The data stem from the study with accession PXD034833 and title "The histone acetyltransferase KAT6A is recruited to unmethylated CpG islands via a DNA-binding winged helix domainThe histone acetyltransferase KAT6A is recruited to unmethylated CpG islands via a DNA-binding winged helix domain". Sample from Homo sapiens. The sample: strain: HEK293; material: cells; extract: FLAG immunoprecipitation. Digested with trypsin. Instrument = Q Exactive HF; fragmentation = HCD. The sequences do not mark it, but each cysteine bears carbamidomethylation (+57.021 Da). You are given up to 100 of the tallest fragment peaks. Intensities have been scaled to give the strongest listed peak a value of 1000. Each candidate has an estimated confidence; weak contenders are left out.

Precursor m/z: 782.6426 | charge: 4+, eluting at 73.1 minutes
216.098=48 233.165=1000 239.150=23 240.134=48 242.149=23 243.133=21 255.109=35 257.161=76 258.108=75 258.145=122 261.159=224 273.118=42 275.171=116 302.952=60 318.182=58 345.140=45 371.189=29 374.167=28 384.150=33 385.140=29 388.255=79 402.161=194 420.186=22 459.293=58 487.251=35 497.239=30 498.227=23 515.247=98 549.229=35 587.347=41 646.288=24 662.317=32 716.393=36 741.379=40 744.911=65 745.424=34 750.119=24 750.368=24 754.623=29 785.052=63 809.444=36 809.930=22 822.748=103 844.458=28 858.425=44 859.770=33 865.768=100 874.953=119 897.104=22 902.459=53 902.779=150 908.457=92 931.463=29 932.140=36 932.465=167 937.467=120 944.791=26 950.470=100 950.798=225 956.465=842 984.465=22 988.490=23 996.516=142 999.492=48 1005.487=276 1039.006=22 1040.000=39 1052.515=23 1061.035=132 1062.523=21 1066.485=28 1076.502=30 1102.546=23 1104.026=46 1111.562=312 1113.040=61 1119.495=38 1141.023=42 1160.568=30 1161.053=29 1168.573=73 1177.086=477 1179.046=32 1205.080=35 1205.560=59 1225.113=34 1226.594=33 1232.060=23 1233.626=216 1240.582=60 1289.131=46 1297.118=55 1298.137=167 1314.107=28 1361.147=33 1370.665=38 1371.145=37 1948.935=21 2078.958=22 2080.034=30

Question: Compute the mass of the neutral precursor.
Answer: The m/z less the proton mass (1.00728), all multiplied by 4, is 3126.541 Da.

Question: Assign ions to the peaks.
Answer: 275.17 = y2+ +QK | 388.26 = y3+ +L | 459.29 = y4+ +A | 587.35 = y5+ +Q | 716.39 = y6+ +E | 844.46 = y7+ +Q | 744.91 = y12++ | 809.44 = y13++ +E | 874.95 = y14++ +M | 932.47 = y15++ +D | 996.52 = y16++ +K | 1061.04 = y17++ +E | 1111.56 = y18++ +T | 741.38 = y18+++ | 1177.09 = y19++ +M | 785.05 = y19+++ | 1233.63 = y20++ +I | 822.75 = y20+++ | 1298.14 = y21++ +E | 865.77 = y21+++ | 908.46 = y22+++ +Q | 937.47 = y23+++ +S | 956.47 = y24+++ +G | 1005.49 = y25+++ +F | 261.16 = b2+ +LF | 318.18 = b3+ +G | 662.32 = b6+ +SQE | 1370.67 = b23++ | 257.16 = y2-H2O+ | 258.15 = y2-NH3+ | 1052.52 = y17-NH3++ | 1102.55 = y18-H2O++ | 1168.57 = y19-NH3++ | 1225.11 = y20-NH3++ | 1289.13 = y21-H2O++ | 1119.50 = b10-NH3+ | 233.17 = a2+ | 216.10 = int SQ | 242.15 = int IQ | 243.13 = int EI | 255.11 = int GSQ-H2O | 258.11 = int QE | 273.12 = int GSQ | 345.14 = int SQE | 402.16 = int GSQE | 420.19 = int FGSQ

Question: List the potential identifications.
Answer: LFGSQEIMTEKDMELFRDIQEQALQK
Chance of being right: 99%
Also possible: none close

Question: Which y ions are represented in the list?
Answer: y2, y3, y4, y5, y6, y7, y12, y13, y14, y15, y16, y17, y18, y19, y20, y21, y22, y23, y24 and y25.

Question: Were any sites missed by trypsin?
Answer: Yes; the enzyme missed 2, after K11 and R17.

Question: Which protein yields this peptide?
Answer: Histone acetyltransferase KAT6A (KAT6A, Q92794), residues 470 to 495.

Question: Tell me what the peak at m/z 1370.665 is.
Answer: The signal at m/z 1370.665 is annotated b23++: the first 23 residues (LFGSQEIMTEKDMELFRDIQEQA), charge 2+.